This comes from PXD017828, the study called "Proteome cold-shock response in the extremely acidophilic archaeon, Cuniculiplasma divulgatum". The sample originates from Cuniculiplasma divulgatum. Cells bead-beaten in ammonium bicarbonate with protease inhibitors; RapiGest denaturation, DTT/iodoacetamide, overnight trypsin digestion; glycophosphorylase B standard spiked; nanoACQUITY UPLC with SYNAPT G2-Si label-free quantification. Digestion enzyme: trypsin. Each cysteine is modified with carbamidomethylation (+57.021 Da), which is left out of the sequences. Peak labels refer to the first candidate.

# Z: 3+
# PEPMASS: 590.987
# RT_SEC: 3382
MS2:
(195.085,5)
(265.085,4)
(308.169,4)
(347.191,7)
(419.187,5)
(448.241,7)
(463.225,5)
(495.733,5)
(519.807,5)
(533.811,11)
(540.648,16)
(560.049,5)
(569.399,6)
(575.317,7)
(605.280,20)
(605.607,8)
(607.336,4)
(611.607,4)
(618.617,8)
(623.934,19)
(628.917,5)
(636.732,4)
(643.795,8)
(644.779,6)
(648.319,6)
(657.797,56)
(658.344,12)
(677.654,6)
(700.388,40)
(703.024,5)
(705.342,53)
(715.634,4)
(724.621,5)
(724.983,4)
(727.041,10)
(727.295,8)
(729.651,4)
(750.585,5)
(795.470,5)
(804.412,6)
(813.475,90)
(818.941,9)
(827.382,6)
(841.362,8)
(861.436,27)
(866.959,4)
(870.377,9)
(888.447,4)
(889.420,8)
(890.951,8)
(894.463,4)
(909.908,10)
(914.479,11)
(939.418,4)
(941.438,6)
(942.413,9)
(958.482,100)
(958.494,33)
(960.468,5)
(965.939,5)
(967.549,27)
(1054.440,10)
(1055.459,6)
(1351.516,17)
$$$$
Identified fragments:
347.19 → y3 +AEK
448.24 → y4 +T
648.32 → y6 +EA
705.34 → y7 +G
804.41 → y8 +V
861.44 → y9 +G
958.48 → y10 +P
700.39 → b6
813.48 → b7 +I
967.55 → b9 +PG
533.81 → b10^2 +V
795.47 → b7-H2O
Sequence: KLTIEDIPGVGEATAEK
Posterior probability: 0.99
Runners-up: none close
Mods: none
Formula: C77H131N19O28
Calculated mass: 1769.9411 Da
Matched intensity: 46%
Cleavages seen: 8 of 16
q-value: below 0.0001
From protein: DNA repair and recombination protein RadA (radA, A0A1N5SRZ5)
Protein positions: 19-35
Order taken from the database: K1-D6, E12-A13, A15-K17